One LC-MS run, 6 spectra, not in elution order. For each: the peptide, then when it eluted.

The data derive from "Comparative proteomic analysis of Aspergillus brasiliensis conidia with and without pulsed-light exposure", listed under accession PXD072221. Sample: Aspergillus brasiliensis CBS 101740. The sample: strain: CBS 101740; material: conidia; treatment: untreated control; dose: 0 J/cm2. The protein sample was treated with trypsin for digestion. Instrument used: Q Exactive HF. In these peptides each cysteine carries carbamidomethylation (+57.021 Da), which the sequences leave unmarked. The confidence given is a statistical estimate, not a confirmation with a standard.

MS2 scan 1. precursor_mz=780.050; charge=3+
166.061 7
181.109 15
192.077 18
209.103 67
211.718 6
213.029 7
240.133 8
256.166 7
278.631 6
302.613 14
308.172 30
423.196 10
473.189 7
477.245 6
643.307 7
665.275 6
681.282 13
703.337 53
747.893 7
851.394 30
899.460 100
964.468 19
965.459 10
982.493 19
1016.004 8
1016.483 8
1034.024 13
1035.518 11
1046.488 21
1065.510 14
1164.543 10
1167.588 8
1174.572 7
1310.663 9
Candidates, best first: {"AHVDEEVAIAEKM(+15.99)PVPENTSR": 0.99}
Ion assignments:
a2	181.109
b2	209.103
internal AIA	256.166
b3	308.172
b4	423.196
internal VDEE	473.189
y4	477.245
y11-18^2	643.307
b6	681.282
y6	703.337
b8	851.394
y8	899.460
b9	964.468
y9-64	982.493
y18^2	1016.004
b10	1035.518
y9	1046.488
y19^2	1065.510
b11	1164.543
y10	1174.572
y12-64	1310.663
tR = 29.6 min

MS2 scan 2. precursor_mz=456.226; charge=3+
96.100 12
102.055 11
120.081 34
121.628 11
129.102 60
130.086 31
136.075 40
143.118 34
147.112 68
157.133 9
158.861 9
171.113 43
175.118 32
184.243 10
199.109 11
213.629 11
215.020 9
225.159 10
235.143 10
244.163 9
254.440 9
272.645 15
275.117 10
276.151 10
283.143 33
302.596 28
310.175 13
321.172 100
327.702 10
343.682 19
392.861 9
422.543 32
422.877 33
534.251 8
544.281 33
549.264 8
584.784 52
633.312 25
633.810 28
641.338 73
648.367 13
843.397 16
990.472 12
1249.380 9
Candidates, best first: {"TPAREPYEFEK": 0.99}
Ion assignments:
immonium E	102.055
immonium F	120.081
y1-18	129.102
y1-17	130.086
immonium Y	136.075
y1	147.112
a2	171.113
b2	199.109
b4^2	213.629
y2	276.151
y10^3	422.543
y10^3 isotope	422.877
y4-18	534.251
y8^2	549.264
y9^2	584.784
y10^2	633.312
y10^2 isotope	633.810
tR = 20.8 min

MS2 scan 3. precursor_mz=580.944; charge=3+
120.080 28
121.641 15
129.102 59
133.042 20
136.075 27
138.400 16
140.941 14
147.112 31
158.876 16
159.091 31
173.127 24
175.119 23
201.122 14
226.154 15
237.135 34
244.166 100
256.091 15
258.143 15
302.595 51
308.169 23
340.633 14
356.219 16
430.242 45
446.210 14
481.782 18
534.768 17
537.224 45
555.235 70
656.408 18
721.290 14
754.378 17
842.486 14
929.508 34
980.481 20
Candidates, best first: {"VHACSPCSGELLWPK": 0.99}
Ion assignments:
y1-18	129.102
immonium C(cam)	133.042
y1	147.112
immonium W	159.091
y2-18	226.154
b2	237.135
y2	244.166
b3	308.169
internal ELL	356.219
y3	430.242
b5-18	537.224
b5	555.235
y5	656.408
y7	842.486
y8	929.508
tR = 41.6 min

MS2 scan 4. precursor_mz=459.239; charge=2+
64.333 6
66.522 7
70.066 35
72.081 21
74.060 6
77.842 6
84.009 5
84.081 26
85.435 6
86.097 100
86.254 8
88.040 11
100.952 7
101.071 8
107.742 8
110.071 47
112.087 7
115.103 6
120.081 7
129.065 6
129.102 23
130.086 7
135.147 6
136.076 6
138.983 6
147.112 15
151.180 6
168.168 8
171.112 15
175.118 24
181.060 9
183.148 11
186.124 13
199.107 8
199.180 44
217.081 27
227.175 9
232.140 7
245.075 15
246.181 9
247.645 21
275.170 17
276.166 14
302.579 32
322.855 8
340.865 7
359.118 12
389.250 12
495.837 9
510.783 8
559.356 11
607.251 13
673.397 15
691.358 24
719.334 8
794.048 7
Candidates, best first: {"DENVAITR": 0.98}
Ion assignments:
immonium V	72.081
immonium T	74.060
immonium L/I	86.097
a1	88.040
immonium R-17	112.087
y1	175.118
a2	217.081
b2	245.075
y2	276.166
b3	359.118
y3	389.250
y5	559.356
y6	673.397
tR = 18.7 min

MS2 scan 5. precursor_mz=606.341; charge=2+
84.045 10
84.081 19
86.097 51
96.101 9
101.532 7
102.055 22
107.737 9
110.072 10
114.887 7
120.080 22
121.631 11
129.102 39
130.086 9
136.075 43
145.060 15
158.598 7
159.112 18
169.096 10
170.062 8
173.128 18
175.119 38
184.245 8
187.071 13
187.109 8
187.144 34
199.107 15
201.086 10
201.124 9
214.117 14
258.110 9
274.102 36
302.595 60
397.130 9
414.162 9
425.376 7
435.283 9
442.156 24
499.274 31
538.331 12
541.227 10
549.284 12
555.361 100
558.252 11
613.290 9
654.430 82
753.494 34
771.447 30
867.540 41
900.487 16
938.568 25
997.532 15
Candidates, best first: {"SGEANVVPALVR": 0.99}
Ion assignments:
immonium E-18	84.045
immonium L/I	86.097
immonium E	102.055
b2	145.060
internal PA	169.096
y1	175.119
internal GE	187.071
internal EA	201.086
internal NV	214.117
internal GEA	258.110
b3	274.102
b5-17	442.156
y5-17	538.331
b6-17	541.227
y5	555.361
b6	558.252
y6	654.430
y7	753.494
y8	867.540
y9	938.568
tR = 45.0 min

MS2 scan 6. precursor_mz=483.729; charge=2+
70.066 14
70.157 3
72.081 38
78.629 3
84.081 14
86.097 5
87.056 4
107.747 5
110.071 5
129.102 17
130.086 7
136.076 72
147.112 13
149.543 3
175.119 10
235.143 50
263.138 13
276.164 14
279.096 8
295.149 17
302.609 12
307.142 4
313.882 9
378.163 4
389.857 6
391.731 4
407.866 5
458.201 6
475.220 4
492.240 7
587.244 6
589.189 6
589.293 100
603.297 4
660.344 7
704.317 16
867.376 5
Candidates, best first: {"VYDPSETR": 0.99}
Ion assignments:
immonium P	70.066
immonium V	72.081
immonium Y	136.076
y1	175.119
a2	235.143
b2	263.138
y2	276.164
internal YD	279.096
y5^2	295.149
b3	378.163
b4	475.220
y4	492.240
y5	589.293
y6	704.317
y7	867.376
tR = 12.2 min